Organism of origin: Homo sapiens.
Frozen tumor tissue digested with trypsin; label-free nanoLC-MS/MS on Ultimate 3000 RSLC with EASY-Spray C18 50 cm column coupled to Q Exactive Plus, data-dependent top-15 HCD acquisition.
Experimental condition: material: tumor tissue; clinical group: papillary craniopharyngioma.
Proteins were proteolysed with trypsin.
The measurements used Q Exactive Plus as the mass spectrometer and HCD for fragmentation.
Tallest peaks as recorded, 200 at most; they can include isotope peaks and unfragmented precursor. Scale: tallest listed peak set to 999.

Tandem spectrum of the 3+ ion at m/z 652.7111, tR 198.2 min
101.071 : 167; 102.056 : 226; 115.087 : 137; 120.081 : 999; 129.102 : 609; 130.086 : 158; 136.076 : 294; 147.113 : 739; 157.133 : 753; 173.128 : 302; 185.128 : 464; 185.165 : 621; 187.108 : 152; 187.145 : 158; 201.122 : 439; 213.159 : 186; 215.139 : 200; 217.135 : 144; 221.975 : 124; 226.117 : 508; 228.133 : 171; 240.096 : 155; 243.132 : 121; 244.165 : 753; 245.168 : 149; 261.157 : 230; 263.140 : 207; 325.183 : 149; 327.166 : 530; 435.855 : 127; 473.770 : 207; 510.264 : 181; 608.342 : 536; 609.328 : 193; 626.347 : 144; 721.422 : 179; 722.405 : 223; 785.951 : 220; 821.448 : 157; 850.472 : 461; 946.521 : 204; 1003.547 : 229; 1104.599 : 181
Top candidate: IVENLGILTGPQLFSLNK - 99%
Modified residues: none; Molecular formula: C90H150N22O26; Theoretical neutral mass: 1955.1092 Da; Mass error: +1.2 ppm; Cleavages seen: 9 of 17; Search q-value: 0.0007; Taxon: Homo sapiens; Observed mass: 1955.111 Da; Order taken from the database: I1-V2, E3-G6, P11-Q12, F14-L16
Interpreted peaks: y1 +K 147.113; y2 +N 261.157; y5 +FSL 608.342; y6 +L 721.422; y8 +PQ 946.521; y8++ 473.770; y9 +G 1003.547; y10 +T 1104.599; b2 +IV 213.159; b6 626.347; y1-H2O 129.102; y1-NH3 130.086; b6-NH3 609.328; b7-NH3 722.405; a2 185.165; immonium Q 101.071; immonium E 102.056; immonium F 120.081